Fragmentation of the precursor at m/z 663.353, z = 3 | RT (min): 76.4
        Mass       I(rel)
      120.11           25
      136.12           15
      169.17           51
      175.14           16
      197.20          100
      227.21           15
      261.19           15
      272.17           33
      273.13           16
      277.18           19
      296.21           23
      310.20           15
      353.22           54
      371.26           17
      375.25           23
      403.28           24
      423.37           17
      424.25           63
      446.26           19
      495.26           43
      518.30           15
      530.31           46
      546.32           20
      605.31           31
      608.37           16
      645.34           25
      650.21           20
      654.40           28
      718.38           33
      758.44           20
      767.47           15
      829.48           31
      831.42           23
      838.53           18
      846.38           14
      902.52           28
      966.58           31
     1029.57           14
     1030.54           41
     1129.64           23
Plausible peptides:
1. M(ox)EFPEPVISIAVEPK(cam)TK - 65%
2. M(ox)EFPEPVISIAVEPKTK(cam) - 5%
These differ only in where the modification sits.
Fragment ions (top candidate):
y4: 530.31
y6: 758.44
y7: 829.48
y9: 1029.57
b2: 277.18
b3: 424.25
b4 2+: 261.19
b5: 650.21
b7: 846.38
immonium F: 120.11

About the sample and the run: Organism: Salmonella phage SPN3US. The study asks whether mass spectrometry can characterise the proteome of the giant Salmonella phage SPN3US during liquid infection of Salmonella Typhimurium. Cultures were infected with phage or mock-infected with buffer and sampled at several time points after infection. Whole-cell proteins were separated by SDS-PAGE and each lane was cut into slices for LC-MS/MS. The sample: material: cells; medium: M9CA medium with glucose. Proteolysis: trypsin. MS/MS acquired on Orbitrap Fusion Lumos. The fragment scans are low resolution (about ±0.5 m/z).